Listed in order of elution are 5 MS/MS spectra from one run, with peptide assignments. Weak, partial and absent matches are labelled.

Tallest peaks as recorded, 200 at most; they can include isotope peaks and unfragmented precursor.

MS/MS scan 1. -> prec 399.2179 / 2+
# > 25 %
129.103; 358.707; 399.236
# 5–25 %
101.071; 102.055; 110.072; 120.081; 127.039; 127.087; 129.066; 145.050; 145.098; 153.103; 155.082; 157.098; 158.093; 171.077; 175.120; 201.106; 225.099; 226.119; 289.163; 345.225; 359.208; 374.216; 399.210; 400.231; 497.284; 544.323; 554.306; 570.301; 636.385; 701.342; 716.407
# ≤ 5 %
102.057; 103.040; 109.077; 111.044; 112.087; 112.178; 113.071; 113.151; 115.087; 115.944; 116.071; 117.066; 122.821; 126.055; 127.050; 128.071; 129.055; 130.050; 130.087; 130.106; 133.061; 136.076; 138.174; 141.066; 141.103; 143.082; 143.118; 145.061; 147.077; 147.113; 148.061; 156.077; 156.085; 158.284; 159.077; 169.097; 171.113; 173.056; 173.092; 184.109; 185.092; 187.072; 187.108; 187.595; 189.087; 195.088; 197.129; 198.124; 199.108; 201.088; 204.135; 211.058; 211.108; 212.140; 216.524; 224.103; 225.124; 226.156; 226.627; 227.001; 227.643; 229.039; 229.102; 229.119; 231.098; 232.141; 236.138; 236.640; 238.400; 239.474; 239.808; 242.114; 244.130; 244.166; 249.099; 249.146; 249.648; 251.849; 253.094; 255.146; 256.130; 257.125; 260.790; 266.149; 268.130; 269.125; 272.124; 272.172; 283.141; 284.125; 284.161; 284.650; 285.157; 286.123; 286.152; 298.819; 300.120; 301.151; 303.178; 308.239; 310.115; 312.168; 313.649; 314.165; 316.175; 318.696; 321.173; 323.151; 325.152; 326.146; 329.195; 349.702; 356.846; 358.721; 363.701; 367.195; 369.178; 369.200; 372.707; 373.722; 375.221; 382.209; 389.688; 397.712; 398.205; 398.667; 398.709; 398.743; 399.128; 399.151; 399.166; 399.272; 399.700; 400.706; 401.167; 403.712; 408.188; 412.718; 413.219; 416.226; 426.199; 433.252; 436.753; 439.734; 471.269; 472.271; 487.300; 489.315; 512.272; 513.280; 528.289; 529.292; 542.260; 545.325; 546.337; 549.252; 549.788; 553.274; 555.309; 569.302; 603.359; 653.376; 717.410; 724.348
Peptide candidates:
- GSVGPAGPR, probability 75%
- anything else, probability 25%
Identified fragments: R-NH3 immonium (112.087), a2 (117.066), b2-H2O (127.050), b2 (145.061), y1-NH3 (158.093), y1 (175.120), b3-H2O (226.119), b3 (244.130), y5++ (249.146), y5++ M+1 (249.648), y2-NH3 (255.146), y2 (272.172), b4-H2O (283.141), b4 (301.151), y3-NH3 (312.168), y3 (329.195), y5 (497.284), y6 (554.306), y6 M+1 (555.309), y7 (653.376)

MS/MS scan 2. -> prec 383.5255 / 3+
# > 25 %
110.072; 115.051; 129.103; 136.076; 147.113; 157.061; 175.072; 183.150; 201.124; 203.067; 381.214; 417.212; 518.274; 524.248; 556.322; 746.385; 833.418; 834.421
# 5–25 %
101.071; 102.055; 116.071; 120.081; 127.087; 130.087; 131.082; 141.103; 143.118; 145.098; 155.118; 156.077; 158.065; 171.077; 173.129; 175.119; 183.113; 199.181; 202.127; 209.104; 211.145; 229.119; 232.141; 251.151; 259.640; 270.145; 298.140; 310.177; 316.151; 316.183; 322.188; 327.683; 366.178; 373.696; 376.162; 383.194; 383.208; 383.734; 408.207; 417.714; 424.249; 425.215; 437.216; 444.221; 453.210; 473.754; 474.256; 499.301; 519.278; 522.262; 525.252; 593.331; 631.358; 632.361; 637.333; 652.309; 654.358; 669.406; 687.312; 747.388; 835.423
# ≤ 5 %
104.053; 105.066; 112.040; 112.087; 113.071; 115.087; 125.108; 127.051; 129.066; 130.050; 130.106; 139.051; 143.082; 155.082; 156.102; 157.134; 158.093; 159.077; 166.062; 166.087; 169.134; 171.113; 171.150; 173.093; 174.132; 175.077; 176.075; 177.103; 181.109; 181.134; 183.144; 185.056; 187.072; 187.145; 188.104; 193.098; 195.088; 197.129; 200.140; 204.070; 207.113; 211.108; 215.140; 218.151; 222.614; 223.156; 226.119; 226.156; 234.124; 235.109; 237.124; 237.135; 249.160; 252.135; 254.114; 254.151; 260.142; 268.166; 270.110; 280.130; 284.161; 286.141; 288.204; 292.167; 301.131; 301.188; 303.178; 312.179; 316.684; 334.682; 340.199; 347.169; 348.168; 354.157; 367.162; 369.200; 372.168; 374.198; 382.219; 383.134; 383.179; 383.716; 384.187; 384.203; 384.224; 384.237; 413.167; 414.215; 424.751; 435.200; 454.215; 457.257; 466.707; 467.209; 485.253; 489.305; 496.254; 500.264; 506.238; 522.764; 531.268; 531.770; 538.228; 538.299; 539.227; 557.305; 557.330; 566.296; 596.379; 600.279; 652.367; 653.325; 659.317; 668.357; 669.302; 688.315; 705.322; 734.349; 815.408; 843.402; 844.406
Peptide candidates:
- SDLSDLHAYK, probability 99%
Share of listed intensity explained: 44%; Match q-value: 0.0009
Identified fragments: H immonium (110.072), y1-H2O (129.103), y1-NH3 (130.087), y1-H2O M+1 (130.106), Y immonium (136.076), y1 (147.113), a2 (175.072), a2 M+1 (176.075), b2-H2O (185.056), b2 (203.067), b2 M+1 (204.070), y4++ (259.640), y4++ M+1 (260.142), y2-H2O (292.167), b3-H2O (298.140), y2 (310.177), b3 (316.151), y5++ (316.183), y5++ M+1 (316.684), internal LHA (322.188), internal DLH (366.178), internal HAY (372.168), y6++ (373.696), y6++ M+1 (374.198), y3 (381.214), y3 M+1 (382.219), y7-H2O++ (408.207), y7++ (417.212), y7++ M+1 (417.714), internal DLHA (437.216), internal SDLH (453.210), internal SDLH M+1 (454.215), y8++ (473.754), y8++ M+1 (474.256), internal LHAY (485.253), y4-H2O (500.264), y4 (518.274), y4 M+1 (519.278), y9-H2O++ (522.262), y9-H2O++ M+1 (522.764), y9++ (531.268), y9++ M+1 (531.770), y5 (631.358), y5 M+1 (632.361), y6 (746.385), y6 M+1 (747.388), y7-H2O (815.408), y7 (833.418), y7 M+1 (834.421), y7 M+2 (835.423)

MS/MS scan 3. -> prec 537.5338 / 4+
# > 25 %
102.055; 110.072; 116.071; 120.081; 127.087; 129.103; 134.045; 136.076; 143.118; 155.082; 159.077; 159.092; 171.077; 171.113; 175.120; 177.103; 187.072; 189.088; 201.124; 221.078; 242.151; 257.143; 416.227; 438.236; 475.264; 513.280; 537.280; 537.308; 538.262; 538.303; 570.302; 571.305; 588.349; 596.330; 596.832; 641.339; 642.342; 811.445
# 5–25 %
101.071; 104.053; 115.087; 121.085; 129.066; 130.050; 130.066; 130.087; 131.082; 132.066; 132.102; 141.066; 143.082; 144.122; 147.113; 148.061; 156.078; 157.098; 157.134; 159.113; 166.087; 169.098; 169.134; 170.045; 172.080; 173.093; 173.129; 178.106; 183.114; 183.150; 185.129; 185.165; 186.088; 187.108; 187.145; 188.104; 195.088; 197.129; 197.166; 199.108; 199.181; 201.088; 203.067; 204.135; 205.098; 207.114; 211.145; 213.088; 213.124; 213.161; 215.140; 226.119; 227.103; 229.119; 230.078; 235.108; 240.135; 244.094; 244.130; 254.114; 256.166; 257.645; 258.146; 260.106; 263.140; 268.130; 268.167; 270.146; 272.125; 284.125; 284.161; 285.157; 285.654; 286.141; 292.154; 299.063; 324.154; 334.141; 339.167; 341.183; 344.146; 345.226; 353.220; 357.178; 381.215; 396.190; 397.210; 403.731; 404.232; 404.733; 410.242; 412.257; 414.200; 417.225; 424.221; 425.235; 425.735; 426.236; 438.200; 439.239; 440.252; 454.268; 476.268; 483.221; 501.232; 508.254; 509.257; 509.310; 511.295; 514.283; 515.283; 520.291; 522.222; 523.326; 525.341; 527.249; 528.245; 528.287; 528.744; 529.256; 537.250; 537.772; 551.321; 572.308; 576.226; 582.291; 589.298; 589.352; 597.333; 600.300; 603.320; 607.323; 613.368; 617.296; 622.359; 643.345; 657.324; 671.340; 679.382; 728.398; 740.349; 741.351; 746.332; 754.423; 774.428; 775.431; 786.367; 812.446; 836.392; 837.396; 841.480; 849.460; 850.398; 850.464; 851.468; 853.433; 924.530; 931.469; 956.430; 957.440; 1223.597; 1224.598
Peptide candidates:
- GLP(ox)GVSGSVGEP(ox)GPLGIAGPP(ox)GAR, probability 65%
- anything else, probability 35%
Identified fragments: E immonium (102.055), a2 (143.118), a2 M+1 (144.122), b2 (171.113), y1 (175.120), internal AGP (226.119), internal GIA (242.151), internal GVS (244.130), a3 (256.166), y5++ (257.143), y5++ M+1 (257.645), y5++ M+2 (258.146), internal P(ox)GP (268.130), internal GPL (268.167), internal P(ox)GV (270.146), b3 (284.161), y6++ (285.654), internal VGE (286.141), internal AGPP(ox) (339.167), b4 (341.183), internal P(ox)GVS (357.178), internal P(ox)GPL (381.215), a5 (412.257), internal P(ox)GVSG (414.200), y4 (416.227), internal P(ox)GPLG (438.236), internal P(ox)GPLG M+1 (439.239), b5 (440.252), internal P(ox)GVSGS (501.232), internal PLGIAG (509.310), y11++ (511.295), y5 (513.280), y5 M+1 (514.283), y5 M+2 (515.283), internal P(ox)GPLGI (551.321), y6 (570.302), y6 M+1 (571.305), y6 M+2 (572.308), y13++ (596.330), y13++ M+1 (596.832), y13++ M+2 (597.333), y7 (641.339), y7 M+1 (642.342), a8 (643.345), b8 (671.340), y8 (754.423), y9 (811.445), y9 M+1 (812.446), y10 (924.530), b14 (1223.597), b14 M+1 (1224.598)

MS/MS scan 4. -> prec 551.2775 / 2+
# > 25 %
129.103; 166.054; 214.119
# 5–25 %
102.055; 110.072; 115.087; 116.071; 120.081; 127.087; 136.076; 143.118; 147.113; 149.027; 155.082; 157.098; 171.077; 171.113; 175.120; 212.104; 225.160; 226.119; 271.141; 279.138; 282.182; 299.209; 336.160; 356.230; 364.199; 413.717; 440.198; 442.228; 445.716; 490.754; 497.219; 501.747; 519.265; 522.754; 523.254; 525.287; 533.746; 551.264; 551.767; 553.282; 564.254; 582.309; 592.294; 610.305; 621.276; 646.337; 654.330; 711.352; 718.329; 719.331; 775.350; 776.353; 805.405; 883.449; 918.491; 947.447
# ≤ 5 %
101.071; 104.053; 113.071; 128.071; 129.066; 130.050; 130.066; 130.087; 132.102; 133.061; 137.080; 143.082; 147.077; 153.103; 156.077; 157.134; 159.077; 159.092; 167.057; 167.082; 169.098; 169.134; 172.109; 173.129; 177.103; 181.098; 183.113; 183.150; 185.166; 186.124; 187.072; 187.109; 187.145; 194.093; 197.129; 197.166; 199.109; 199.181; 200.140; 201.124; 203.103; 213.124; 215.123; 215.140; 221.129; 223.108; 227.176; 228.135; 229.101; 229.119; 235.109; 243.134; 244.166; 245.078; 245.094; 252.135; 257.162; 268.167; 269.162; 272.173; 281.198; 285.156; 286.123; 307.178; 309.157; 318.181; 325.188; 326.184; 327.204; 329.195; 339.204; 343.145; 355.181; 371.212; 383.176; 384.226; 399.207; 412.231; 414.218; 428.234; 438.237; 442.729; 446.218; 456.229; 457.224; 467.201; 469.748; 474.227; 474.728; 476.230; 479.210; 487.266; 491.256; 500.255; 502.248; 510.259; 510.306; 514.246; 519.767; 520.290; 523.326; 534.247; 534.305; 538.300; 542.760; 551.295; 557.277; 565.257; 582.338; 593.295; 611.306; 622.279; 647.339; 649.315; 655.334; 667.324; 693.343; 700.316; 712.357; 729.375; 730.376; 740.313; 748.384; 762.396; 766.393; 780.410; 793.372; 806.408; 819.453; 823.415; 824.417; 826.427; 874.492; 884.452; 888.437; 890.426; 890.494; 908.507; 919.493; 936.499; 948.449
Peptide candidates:
- GVGLGPGPMGLM(ox), probability 99%
Share of listed intensity explained: 43%; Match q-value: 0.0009
Identified fragments: y1-CH4SO (102.055), M immonium (104.053), a2 (129.103), b2 (157.098), y1 (166.054), y1 M+1 (167.057), a3 (186.124), internal GPG (212.104), b3 (214.119), b3 M+1 (215.123), y2-CH4SO (215.140), internal GLG (228.135), internal PGP (252.135), internal LGP (268.167), y2 (279.138), internal GPM (286.123), a4 (299.209), internal GPGP (309.157), internal GLGP (325.188), b4 (327.204), y3 (336.160), internal GPMG (343.145), a5 (356.230), internal PGPM (383.176), b5 (384.226), internal PMGL (399.207), internal PGPMG (440.198), y4 (467.201), y5-CH4SO (500.255), a7 (510.306), b7-H2O (520.290), b7 (538.300), parent-NH3++ (542.760), internal PGPMGL (553.282), y6-CH4SO (557.277), y5 (564.254), y5 M+1 (565.257), y6 (621.276), y6 M+1 (622.279), y7-CH4SO (654.330), y7-CH4SO M+1 (655.334), y8-CH4SO (711.352), y8-CH4SO M+1 (712.357), y7 (718.329), y7 M+1 (719.331), b9-H2O (748.384), b9 (766.393), y8 (775.350), y8 M+1 (776.353), b10-H2O (805.405), b10-H2O M+1 (806.408), b10 (823.415), b10 M+1 (824.417), y9 (888.437), a11 (908.507), b11-H2O (918.491), b11-H2O M+1 (919.493), b11 (936.499)

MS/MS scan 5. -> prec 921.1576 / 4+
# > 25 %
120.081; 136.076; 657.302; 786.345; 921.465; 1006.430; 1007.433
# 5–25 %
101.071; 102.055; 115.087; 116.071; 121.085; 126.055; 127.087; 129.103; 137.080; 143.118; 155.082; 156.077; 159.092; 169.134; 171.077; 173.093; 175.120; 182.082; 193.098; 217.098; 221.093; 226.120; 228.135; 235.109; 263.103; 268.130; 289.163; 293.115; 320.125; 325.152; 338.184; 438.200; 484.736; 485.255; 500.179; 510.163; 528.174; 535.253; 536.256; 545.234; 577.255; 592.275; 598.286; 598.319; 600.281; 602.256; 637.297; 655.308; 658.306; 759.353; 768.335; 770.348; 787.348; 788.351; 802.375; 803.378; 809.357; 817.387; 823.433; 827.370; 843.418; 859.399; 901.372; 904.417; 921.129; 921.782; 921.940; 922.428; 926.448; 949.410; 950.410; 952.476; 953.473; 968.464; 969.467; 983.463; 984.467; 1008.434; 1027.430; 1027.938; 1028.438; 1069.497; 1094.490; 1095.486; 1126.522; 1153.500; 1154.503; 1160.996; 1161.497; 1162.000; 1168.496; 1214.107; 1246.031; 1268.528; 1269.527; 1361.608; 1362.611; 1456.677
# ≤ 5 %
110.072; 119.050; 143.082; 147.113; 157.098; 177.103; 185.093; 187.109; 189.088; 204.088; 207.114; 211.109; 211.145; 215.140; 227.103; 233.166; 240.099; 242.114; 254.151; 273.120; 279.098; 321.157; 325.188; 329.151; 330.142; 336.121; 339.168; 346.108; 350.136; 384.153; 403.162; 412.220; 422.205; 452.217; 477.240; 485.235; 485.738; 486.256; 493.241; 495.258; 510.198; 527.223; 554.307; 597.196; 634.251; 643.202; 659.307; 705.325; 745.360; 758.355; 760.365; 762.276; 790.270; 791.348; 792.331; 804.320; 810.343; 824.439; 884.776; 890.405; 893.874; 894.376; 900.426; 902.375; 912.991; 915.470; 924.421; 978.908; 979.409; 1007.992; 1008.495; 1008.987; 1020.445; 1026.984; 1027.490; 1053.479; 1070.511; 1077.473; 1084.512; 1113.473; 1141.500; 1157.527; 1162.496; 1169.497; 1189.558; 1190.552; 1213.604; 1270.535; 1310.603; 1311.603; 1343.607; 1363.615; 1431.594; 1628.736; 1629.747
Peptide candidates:
- GSQGSQGPAGPP(ox)GPP(ox)GPP(ox)GPP(ox)GPSGGGYDFGYEGDFYR, probability 35%
- anything else, probability 65%
Identified fragments: Q immonium (101.071), E immonium (102.055), F immonium (120.081), F immonium M+1 (121.085), internal GP-CO (127.087), Y immonium (136.076), Y immonium M+1 (137.080), internal P(ox)G-CO (143.082), internal GP (155.082), internal PS-CO (157.098), internal P(ox)G (171.077), y1 (175.120), internal PS (185.093), internal GY-CO (193.098), internal PP(ox) (211.109), internal GY (221.093), internal GPA (226.120), internal DF-CO (235.109), internal GPS (242.114), internal DF (263.103), internal GPP(ox) (268.130), b3 (273.120), internal YD (279.098), internal YE (293.115), internal DFG (320.125), y2-NH3 (321.157), internal GPP(ox)G (325.152), y5++ (329.151), b4 (330.142), internal GYD (336.121), y2 (338.184), internal AGPP(ox) (339.168), internal GYE (350.136), internal P(ox)GPP(ox)G (438.200), internal PP(ox)GPS (452.217), y3 (485.255), y3 M+1 (486.256), internal PAGPP(ox)G (493.241), b6-H2O (527.223), internal PP(ox)GPP(ox)G (535.253), internal PP(ox)GPP(ox)G M+1 (536.256), b6 (545.234), y9++ (577.255), y4 (600.281), b7 (602.256), y5 (657.302), y5 M+1 (658.306), y5 M+2 (659.307), y6-H2O (768.335), b9 (770.348), y6 (786.345), y6 M+1 (787.348), y6 M+2 (788.351), b10-H2O (809.357), b10-NH3 (810.343), b10 (827.370), y16++ (893.874), y16++ M+1 (894.376), b11 (924.421), y7 (949.410), y7 M+1 (950.410), y18++ (978.908), y18++ M+1 (979.409), y8 (1006.430), y8 M+1 (1007.433), y8 M+2 (1008.434), b12-NH3 (1020.445), y19++ (1027.430), y19++ M+1 (1027.938), y19++ M+2 (1028.438), b13-NH3 (1077.473), b13 (1094.490), b13 M+1 (1095.486), y9 (1153.500), y9 M+1 (1154.503), y22++ (1160.996), y22++ M+1 (1161.497), y22++ M+2 (1162.000), y22++ M+3 (1162.496), y24++ (1246.031), y10 (1268.528), y10 M+1 (1269.527), y10 M+2 (1270.535), b16-H2O (1343.607), b16 (1361.608), b16 M+1 (1362.611), b16 M+2 (1363.615), y11 (1431.594), b19 (1628.736), b19 M+1 (1629.747)

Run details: Sample conditions: organism: Panthera tigris; material: bone; setting: modern museum specimen; extract: ammonium bicarbonate extraction, trypsin digestion. The proteins had been digested by trypsin. How were the spectra acquired? On Orbitrap Exploris 480, using HCD.